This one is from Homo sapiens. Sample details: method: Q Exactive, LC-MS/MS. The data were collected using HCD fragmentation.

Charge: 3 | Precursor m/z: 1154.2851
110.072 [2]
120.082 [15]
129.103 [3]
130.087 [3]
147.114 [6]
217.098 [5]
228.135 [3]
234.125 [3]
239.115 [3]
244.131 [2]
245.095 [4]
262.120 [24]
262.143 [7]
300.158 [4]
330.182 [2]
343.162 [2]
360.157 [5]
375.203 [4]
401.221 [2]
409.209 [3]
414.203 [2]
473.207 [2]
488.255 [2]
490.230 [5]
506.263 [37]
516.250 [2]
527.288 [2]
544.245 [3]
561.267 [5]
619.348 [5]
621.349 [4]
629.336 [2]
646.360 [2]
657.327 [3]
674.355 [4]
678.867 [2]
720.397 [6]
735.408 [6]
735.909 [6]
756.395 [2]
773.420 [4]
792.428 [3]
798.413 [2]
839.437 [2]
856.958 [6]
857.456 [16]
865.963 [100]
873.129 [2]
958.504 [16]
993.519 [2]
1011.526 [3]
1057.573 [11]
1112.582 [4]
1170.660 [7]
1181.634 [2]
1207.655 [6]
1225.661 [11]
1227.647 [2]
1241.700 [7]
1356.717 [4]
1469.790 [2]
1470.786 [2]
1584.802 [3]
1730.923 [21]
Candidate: VDSIPKLVTDYKN(deam)KKFNLDALVTHTLPFDK
Conf.: about even
Could also be: VDSIPKLVTDYKNKKFNLDALVTHTLPFDK selected as M+1 - less likely
Deamidation and a 13C precursor both add about 1 Da.
Source protein: All-trans-retinol dehydrogenase [NAD(+)] ADH4 (ADH4, P08319); Location: 331-360; Species: Homo sapiens; Measured neutral mass: 3459.833 Da
Peak labels for the leading candidate: immonium H (110.072), immonium F (120.082), y1-H2O (129.103), y1-NH3 (130.087), y1 (147.114), internal NL (228.135), internal FN-CO (234.125), internal TH (239.115), y2-H2O (244.131), internal FN (262.120), y2 (262.143), internal LDA (300.158), internal NLD (343.162), internal PFD (360.157), internal FNL (375.203), y3 (409.209), internal NLDA (414.203), y4-H2O (488.255), internal FNLD (490.230), y4 (506.263), y5 (619.348), y11^2 (621.349), y12^2 (678.867), y6 (720.397), y13^2 (735.408), y13^2+i (735.909), y14^2 (792.428), y15-H2O^2 (856.958), y7 (857.456), y15^2 (865.963), y8 (958.504), y9 (1057.573), y10 (1170.660), y11 (1241.700), y12 (1356.717), y15 (1730.923)